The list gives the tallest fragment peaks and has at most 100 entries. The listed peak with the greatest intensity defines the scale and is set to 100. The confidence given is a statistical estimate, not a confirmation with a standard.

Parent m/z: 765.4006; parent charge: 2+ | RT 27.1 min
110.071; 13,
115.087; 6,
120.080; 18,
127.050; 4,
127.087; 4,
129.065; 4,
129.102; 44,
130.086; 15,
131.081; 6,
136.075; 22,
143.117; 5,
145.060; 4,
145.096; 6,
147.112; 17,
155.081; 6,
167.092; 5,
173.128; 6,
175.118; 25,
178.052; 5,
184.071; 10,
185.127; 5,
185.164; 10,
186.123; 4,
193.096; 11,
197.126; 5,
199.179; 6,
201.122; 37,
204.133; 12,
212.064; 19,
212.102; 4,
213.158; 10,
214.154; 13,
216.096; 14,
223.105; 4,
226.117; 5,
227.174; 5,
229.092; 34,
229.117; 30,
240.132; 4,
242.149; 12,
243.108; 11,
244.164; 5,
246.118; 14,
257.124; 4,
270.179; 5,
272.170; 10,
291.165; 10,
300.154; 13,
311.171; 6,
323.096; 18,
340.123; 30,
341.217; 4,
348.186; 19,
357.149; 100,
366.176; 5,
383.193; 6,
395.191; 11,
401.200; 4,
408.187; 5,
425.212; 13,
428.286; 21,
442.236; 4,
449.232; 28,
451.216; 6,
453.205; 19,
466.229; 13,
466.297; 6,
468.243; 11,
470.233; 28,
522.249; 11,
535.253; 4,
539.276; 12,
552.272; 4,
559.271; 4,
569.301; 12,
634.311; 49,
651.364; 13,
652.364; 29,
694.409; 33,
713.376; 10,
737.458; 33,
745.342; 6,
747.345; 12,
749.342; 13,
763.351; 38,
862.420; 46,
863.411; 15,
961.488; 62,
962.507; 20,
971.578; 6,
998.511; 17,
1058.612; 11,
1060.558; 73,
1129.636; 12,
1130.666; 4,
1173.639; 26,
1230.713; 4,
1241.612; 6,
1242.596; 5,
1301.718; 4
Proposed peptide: NNQIVVVEGQTGSGK
Confidence: 0.99
Modifications: none
Calculated monoisotopic mass: 1528.7845 Da
Mass error: +1.4 ppm
Share of listed intensity explained: 56%
Bond coverage: 12 of 14
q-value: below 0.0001
Taxon: Phaeodactylum tricornutum
Fragment ions: y1 (147.112), y2 (204.133), y3 (291.165), y4 (348.186), y5 (449.232), y7 (634.311), y8 (763.351), y9 (862.420), y10 (961.488), y11 (1060.558), y12 (1173.639), b2 (229.092), b3 (357.149), b4 (470.233), b5 (569.301), y1-18 (129.102), y1-17 (130.086), y2-18 (186.123), y8-18 (745.342), b2-17 (212.064), b3-17 (340.123), b4-17 (453.205), b5-17 (552.272), a4 (442.236), internal GS-18 (127.050), internal GS (145.060), internal IV-28 (185.164), internal VE-28 (201.122), internal IV (213.158), internal QI-28 (214.154), internal VE (229.117), internal QI (242.149), internal NQ (243.108), internal QIV (341.217)

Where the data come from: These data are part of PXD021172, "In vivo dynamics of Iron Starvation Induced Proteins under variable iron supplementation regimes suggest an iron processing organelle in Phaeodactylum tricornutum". Species sampled: Phaeodactylum tricornutum. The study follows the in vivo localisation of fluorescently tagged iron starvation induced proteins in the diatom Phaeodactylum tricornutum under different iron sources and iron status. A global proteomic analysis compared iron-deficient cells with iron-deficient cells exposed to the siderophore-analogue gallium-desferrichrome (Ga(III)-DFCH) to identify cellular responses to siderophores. Sample conditions: material: cells. Cleavage enzyme: trypsin. Analysis was carried out on Q Exactive Plus.